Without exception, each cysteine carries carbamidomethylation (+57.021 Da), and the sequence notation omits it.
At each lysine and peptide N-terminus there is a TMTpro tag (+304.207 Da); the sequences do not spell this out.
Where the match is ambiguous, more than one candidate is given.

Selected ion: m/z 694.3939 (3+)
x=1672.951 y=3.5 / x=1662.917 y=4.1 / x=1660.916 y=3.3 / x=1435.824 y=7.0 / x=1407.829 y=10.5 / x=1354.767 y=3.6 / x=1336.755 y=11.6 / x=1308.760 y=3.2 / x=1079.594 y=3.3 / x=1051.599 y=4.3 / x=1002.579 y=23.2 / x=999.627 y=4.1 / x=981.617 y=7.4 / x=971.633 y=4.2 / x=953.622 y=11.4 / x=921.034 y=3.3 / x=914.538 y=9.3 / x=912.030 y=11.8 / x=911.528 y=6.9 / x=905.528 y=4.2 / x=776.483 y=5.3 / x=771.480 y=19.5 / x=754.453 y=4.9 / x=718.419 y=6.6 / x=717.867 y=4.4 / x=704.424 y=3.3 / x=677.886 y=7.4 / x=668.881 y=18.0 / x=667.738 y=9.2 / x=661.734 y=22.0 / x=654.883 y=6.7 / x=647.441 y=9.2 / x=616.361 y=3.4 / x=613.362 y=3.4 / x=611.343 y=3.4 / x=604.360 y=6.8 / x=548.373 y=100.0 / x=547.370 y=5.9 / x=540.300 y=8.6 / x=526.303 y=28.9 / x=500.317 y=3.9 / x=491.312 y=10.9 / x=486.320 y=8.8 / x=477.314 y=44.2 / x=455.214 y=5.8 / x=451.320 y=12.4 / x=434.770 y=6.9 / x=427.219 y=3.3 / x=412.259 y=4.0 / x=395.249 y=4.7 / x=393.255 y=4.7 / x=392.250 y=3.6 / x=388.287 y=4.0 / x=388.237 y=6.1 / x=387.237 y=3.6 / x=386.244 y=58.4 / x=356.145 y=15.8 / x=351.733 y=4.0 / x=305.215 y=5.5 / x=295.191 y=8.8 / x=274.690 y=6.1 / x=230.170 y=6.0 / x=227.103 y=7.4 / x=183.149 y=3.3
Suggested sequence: QRLS(+79.97)PIPEEVPK (prob. 0.99)
PTMs: phosphorylation on S4 | Elemental formula: C78[13C]14H156N19[15N]4O28P | Theoretical neutral mass: 2080.1579 Da | Precursor mass error: +1.0 ppm | Share of listed intensity explained: 61% | Bond coverage: 8 of 11 | Protein match: Remodeling and spacing factor 1 (RSF1, Q96T23) | Neutral mass: 2080.160 Da | Residues the ladder does not order: Q1-R2, S4-I6
What each peak is: y2 548.373, b4-H3PO4²⁺ 386.244, y6 1002.579, precursor-H3PO4³⁺ 661.734, b4-H3PO4 771.480, b9-H3PO4²⁺ 668.881, internal-PEE 356.145, y1 451.320, b9-H3PO4 1336.755, b6-H3PO4²⁺ 491.312, y3 647.441, b2²⁺ 295.191, b6²⁺ 540.300, internal-PE 227.103, b6-H3PO4 981.617, b10-H3PO4 1435.824, b5-H3PO4²⁺ 434.770, b8-H3PO4²⁺ 604.360, b10-H3PO4²⁺ 718.419, y2²⁺ 274.690, internal-PEEV 455.214, whole tag 305.215, y4 776.483, b9²⁺ 717.867, a6 1051.599, y5 905.528, b3²⁺ 351.733, b6 1079.594

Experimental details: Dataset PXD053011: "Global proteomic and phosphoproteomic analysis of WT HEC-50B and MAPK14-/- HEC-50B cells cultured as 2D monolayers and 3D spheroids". organism=Homo sapiens. The sample was digested using trypsin. The fragmentation method was HCD, and the measurements were made on Orbitrap Exploris 480.